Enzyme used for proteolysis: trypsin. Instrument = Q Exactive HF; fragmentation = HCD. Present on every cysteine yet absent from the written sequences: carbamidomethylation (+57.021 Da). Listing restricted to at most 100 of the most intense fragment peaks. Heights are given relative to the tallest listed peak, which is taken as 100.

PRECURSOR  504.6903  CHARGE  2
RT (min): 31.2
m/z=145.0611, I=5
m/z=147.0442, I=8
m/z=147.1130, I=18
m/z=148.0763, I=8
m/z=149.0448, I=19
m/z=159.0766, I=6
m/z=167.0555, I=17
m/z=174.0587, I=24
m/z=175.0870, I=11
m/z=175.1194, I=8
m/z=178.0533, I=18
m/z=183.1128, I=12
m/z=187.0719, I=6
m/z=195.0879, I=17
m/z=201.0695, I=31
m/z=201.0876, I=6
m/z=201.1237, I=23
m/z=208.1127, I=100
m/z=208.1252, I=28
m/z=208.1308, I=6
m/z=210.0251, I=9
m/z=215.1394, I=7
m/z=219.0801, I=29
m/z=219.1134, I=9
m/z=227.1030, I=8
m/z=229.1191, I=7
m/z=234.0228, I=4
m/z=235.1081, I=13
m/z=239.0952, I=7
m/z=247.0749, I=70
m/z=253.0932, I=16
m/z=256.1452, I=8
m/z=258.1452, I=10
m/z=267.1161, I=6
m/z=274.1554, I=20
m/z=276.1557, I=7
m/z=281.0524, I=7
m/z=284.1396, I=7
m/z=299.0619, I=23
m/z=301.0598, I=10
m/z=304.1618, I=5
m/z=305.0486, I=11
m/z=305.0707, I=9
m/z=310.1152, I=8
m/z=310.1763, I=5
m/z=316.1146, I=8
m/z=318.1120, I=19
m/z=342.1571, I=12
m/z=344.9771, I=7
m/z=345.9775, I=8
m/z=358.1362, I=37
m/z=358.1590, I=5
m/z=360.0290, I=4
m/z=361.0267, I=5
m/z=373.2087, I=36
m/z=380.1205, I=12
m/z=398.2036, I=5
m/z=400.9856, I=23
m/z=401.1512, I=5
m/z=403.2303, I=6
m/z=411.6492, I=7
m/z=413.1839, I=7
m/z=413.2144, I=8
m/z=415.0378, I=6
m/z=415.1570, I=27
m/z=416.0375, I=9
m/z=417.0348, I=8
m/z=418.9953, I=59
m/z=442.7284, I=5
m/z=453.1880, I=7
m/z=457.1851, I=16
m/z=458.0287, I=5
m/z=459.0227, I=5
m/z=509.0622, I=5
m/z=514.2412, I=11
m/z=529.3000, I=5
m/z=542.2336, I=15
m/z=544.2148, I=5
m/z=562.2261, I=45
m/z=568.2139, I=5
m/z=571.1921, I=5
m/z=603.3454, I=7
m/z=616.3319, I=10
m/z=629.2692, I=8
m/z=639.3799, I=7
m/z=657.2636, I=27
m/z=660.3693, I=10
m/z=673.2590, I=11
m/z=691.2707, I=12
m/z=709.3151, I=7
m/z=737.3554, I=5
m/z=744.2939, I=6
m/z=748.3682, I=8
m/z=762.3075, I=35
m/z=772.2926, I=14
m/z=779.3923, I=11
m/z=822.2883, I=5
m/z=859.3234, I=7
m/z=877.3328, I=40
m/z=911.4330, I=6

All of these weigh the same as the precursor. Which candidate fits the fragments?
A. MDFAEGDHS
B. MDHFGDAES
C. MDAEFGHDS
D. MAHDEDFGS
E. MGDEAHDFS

C, i.e. MDAEFGHDS. Compare the matched b and y ions: 5 for A, 3 for B, 8 for C, 1 for D and 1 for E.

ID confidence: 0.99
Annotation:
247.07 b(2)
562.23 y(5)
877.33 y(8)
358.14 y(3)
762.31 y(7)
219.08 a(2)
415.16 y(4)
318.11 b(3)
457.19 int FGHD
342.16 int FGH
691.27 y(6)
673.26 y(6)-H2O
310.12 int GHD
316.11 int DAE
859.32 y(8)-H2O
744.29 y(7)-H2O
544.21 y(5)-H2O